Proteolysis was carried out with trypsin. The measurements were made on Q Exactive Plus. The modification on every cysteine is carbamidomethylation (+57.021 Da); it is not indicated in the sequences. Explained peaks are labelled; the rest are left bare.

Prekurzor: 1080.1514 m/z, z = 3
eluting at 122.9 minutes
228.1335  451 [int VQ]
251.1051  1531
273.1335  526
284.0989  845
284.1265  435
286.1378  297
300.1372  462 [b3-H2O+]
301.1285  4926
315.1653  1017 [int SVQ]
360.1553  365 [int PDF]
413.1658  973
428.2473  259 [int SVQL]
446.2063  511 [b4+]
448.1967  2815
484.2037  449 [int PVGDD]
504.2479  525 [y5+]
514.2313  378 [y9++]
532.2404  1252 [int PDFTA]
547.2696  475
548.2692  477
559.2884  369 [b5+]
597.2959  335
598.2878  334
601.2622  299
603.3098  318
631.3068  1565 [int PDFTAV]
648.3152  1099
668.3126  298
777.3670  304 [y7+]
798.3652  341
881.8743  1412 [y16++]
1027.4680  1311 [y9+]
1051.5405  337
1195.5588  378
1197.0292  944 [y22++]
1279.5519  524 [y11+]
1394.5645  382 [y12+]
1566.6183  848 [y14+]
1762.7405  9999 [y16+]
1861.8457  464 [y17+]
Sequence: MSVQLEASPDFTAVPVGDDHDSYCLSANGR (90%)
Chemical formula: C136H208N38O50S2
Precursor mass error: -0.6 ppm
Intensity explained: 58%
Bonds covered: 11 of 29
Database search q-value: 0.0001
Neutral mass: 3237.432 Da
Stretches of unproven order: M1-Q4, E6-S8, P9-A13, P15-V16, G17-D18, H20-D21, S22-Y23, C24-L25, S26-R30